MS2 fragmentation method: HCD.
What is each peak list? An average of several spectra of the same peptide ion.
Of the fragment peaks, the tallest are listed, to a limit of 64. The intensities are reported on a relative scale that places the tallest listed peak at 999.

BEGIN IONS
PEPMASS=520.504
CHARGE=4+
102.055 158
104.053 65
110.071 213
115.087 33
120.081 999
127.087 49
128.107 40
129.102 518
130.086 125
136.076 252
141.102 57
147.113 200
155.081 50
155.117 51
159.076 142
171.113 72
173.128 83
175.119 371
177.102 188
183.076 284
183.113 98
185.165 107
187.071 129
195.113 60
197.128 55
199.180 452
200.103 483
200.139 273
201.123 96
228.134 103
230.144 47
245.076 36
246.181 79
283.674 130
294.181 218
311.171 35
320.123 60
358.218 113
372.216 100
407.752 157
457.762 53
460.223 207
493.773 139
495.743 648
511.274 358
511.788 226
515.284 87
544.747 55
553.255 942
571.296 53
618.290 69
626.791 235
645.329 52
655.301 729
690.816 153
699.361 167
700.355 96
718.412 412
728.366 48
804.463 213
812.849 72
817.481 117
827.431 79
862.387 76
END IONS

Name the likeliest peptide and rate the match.
NIKVDEAGFDAAMEEQRR, secure, 99%

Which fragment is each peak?
102.055	imm(E)
104.053	imm(M)
120.081	imm(F)
159.076	int(DA-CO)
175.119	y1+
187.071	int(DA)
200.139	a2+
228.134	b2+
230.144	y3++
245.076	int(DE)
320.123	int(GFD)
460.223	y7++
495.743	y8++
544.747	y9-NH3++
553.255	y9++
571.296	y4-NH3+
626.791	y10++
655.301	y11++
690.816	y12++
699.361	b6+
700.355	b6+ M+1
812.849	y14++
827.431	b8+
862.387	y15++

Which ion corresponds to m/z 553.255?
The peak at m/z 553.255 is the ion y9++, which here means the last 9 residues (DAAMEEQRR), charge 2+.

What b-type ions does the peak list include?
b2, b6 and b8.

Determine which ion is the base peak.
m/z 120.081, ion imm(F), the immonium ion of phenylalanine.